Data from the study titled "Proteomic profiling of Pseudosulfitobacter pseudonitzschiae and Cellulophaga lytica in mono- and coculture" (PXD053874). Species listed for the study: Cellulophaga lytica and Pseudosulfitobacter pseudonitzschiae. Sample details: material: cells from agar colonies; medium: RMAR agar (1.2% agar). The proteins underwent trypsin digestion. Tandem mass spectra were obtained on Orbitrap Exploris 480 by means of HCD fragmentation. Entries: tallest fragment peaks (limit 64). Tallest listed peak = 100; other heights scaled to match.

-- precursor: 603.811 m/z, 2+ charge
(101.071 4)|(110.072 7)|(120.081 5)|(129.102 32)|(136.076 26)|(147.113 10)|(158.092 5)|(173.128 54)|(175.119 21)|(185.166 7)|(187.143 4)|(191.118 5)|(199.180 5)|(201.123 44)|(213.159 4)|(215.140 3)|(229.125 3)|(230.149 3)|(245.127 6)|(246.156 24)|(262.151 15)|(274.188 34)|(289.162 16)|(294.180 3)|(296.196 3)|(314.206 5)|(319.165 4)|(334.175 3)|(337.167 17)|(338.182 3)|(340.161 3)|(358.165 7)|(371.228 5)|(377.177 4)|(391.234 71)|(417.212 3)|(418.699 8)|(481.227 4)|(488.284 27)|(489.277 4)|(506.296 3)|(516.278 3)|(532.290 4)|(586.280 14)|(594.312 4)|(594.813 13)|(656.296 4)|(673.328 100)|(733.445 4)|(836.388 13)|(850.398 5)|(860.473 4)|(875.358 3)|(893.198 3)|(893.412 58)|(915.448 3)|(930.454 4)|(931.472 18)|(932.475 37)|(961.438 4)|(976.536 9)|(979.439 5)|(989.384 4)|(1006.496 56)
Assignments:
y1 +R 175.119
y2 +S 262.151
y3 +D 377.177
y6 +PAQ 673.328
y6++ 337.167
y7 +Y 836.388
y7++ 418.699
y8 +G 893.412
y9 +L 1006.496
b2 +TV 201.123
b3 +L 314.206
b4 +G 371.228
y1-NH3 158.092
y2-NH3 245.127
y6-NH3 656.296
b3-H2O 296.196
b5-H2O 516.278
a2 173.128
int. VL-CO 185.166
int. VL 213.159
int. LGY 334.175
imm(Q) 101.071
imm(Y) 136.076
Matches:
  TVLGYPAQDSR 99%
Modified residues: none
Theoretical neutral mass: 1205.6041 Da
Bond coverage: 7 of 10
Protein match: UDP-3-O-acylglucosamine N-acyltransferase (lpxD, F0RD14)
Observed mass: 1205.607 Da
Residues whose order the peaks leave open: T1-V2, P6-Q8